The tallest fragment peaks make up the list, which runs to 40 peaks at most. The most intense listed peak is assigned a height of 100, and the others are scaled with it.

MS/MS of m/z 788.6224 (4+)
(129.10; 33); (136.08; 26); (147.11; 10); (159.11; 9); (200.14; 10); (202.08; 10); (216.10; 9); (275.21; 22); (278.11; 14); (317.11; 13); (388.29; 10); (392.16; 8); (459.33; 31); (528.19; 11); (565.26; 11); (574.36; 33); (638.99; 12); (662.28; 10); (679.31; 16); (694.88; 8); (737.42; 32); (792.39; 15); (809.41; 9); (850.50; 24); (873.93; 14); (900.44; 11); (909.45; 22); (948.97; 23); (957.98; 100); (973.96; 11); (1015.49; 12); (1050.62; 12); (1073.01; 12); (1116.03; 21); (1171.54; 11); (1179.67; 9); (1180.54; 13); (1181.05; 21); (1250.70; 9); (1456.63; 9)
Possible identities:
1. VSTNYNIESNDPAEDDHAETVLYN[Deamidated]ALKK [99%]
Mods: deamidation on N24
Theoretical neutral mass: 3150.4629 Da
Precursor error: -0.8 ppm
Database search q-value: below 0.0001
Precursor neutral mass: 3150.460 Da
Order not fixed by the main ion series: V1-Y5, S9-N10, D15-H17, T20-V21
Fragment matches: 129.10 y1-H2O+ | 136.08 Imm-Y | 147.11 y1+ | 159.11 a2+ | 202.08 internal SN | 216.10 internal TN | 275.21 y2+ | 278.11 internal NY | 317.11 internal SND | 388.29 y3+ | 392.16 internal NYN | 459.33 y4+ | 528.19 internal PAEDD | 565.26 b5+ | 574.36 y5+ | 638.99 y17+++ | 662.28 b6-NH3+ | 679.31 b6+ | 737.42 y6+ | 792.39 b7+ | 809.41 y14++ | 850.50 y7+ | 873.93 y15++ | 900.44 y16-H2O++ | 909.45 y16++ | 948.97 y17-H2O++ | 957.98 y17++ | 1015.49 y18++ | 1050.62 y9+ | 1116.03 y20++ | 1171.54 y21-H2O++ | 1179.67 y10+ | 1180.54 y21++ | 1181.05 y21++ 13C | 1250.70 y11+

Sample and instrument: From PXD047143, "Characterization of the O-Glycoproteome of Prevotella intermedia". The sample was prepared from Prevotella intermedia ATCC 25611 = DSM 20706. Sample details: strain: ATCC 25611. The proteins were cleaved with trypsin. The measurements were made on Orbitrap Fusion Lumos.